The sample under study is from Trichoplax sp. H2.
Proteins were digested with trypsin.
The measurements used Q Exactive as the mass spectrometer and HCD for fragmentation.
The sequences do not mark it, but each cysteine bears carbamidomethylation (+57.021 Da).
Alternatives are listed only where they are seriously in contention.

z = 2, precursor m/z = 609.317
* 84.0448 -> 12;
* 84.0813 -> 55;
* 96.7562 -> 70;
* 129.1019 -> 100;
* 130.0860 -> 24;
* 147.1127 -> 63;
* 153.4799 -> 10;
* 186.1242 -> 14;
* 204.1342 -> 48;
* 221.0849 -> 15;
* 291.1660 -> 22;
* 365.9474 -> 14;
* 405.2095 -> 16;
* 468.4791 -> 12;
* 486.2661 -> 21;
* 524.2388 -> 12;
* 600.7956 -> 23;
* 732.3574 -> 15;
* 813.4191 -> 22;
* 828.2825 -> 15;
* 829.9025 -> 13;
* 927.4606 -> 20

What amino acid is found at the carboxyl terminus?
K = lysine.

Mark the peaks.
- 84.0813: Imm-K-NH3
- 129.1019: y1-H2O
- 130.0860: y1-NH3
- 147.1127: y1
- 186.1242: y2-H2O
- 204.1342: y2
- 291.1660: y3
- 405.2095: y4
- 486.2661: b4
- 600.7956: prec-NH3 2+
- 732.3574: y7
- 813.4191: b7
- 927.4606: b8

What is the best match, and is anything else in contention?
TRIDNVNNSGK (prob. 0.99)

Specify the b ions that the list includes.
b4, b7 and b8.

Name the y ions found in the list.
y1, y2, y3, y4 and y7.